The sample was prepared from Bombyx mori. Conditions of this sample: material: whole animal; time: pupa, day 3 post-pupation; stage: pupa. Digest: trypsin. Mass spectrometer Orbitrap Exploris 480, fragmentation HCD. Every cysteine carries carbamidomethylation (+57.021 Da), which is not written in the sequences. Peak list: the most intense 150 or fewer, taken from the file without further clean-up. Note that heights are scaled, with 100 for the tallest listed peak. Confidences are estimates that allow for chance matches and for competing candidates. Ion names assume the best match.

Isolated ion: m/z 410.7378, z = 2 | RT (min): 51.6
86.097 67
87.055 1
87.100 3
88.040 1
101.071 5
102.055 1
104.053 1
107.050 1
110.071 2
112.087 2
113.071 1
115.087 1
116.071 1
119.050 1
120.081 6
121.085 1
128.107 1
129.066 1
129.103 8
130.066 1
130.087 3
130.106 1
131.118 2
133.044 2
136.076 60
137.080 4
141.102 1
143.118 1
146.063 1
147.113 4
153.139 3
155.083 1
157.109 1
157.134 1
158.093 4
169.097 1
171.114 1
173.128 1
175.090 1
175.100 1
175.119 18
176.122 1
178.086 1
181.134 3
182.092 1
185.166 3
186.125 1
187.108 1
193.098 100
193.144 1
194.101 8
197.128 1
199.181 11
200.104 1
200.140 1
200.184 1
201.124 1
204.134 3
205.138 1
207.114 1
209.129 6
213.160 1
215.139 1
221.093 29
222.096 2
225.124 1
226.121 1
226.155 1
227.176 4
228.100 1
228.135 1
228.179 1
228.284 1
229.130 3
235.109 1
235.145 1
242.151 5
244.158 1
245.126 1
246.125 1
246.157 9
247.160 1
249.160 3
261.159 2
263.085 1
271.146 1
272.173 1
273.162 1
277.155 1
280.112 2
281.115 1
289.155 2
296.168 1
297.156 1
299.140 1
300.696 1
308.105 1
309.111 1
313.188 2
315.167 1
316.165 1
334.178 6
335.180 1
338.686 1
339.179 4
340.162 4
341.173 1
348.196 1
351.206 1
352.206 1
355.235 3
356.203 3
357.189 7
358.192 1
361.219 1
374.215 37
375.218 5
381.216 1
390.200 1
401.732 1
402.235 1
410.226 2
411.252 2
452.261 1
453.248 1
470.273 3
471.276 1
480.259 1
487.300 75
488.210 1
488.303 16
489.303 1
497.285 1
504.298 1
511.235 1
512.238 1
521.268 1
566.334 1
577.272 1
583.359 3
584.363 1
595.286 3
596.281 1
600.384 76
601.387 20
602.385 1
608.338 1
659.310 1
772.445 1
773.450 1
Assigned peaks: y1 = 175.119, y2 = 246.157, y3 = 374.215, y4 = 487.300, y5 = 600.384, y5++ = 300.696, b2 = 221.093, b3 = 334.178, y1-H2O = 157.109, y1-NH3 = 158.093, y2-NH3 = 229.130, y3-H2O = 356.203, y3-NH3 = 357.189, y4-NH3 = 470.273, y5-NH3 = 583.359, b3-H2O = 316.165, a2 = 193.098, parent-H2O++ = 401.732, int(LL-CO) = 199.181, int(QA) = 200.104, int(LL) = 227.176, int(LQ) = 242.151, int(YL-CO) = 249.160, int(YL) = 277.155, int(LQA) = 313.188, int(LLQ) = 355.235, imm L/I = 86.097, imm Q = 101.071, imm R-NH3 = 112.087, imm Y = 136.076, imm L/I iso1 = 87.100, imm Y iso1 = 137.080, y1 iso1 = 176.122, a2 iso1 = 194.101, int(LL-CO) iso1 = 200.184, b2 iso1 = 222.096, int(LL) iso1 = 228.179, y2 iso1 = 247.160, b3 iso1 = 335.180, y3-NH3 iso1 = 358.192, y3 iso1 = 375.218, parent-H2O++ iso1 = 402.235, y4-NH3 iso1 = 471.276, y4 iso1 = 488.303, y4 iso2 = 489.303, y5-NH3 iso1 = 584.363, y5 iso1 = 601.387, y5 iso2 = 602.385
Peptide call: GYLLQAR
Assignment confidence: very likely, 95%
Other candidates: none
PTMs: none
Molecular formula: C37H61N11O10
Matched intensity: 83%
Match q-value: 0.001
Order taken from the database: G1-Y2